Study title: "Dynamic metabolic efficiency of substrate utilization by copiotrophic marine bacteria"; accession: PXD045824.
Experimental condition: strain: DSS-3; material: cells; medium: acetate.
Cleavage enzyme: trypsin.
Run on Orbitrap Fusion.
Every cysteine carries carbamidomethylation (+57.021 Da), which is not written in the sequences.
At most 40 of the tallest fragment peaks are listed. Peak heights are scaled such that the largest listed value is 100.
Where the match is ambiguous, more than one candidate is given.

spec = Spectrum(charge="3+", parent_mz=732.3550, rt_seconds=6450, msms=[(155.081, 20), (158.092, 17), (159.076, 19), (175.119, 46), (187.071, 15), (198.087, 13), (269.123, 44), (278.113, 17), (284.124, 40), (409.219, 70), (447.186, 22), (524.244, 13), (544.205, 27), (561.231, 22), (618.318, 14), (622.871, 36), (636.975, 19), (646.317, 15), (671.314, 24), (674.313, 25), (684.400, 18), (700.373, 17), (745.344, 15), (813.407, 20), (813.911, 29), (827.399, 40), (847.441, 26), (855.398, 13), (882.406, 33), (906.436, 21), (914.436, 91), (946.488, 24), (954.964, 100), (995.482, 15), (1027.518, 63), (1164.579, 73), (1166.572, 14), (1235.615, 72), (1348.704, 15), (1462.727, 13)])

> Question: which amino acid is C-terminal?
Arginine, i.e. R.

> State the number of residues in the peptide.
Peptide length = 20 residues.

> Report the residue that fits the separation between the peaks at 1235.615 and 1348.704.
The gap amounts to 113.089; the matching residue is leucine or isoleucine (L/I) at residue mass 113.084.

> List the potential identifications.
ASQPGEYNIAHLSGVFDYAR 99%

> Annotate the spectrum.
{"175.119": "y1", "409.219": "y3", "524.244": "y4", "671.314": "y5", "827.399": "y7", "914.436": "y8", "1027.518": "y9", "1164.579": "y10", "1235.615": "y11", "1348.704": "y12", "813.407": "y14^2+", "906.436": "y16^2+", "954.964": "y17^2+", "636.975": "y17^3+", "159.076": "b2", "158.092": "y1-NH3", "269.123": "b3-H2O", "155.081": "PG internal", "187.071": "GE internal", "278.113": "YN internal", "284.124": "PGE internal", "447.186": "PGEY internal", "561.231": "PGEYN internal", "674.313": "PGEYNI internal", "813.911": "y14^2+ isotope"}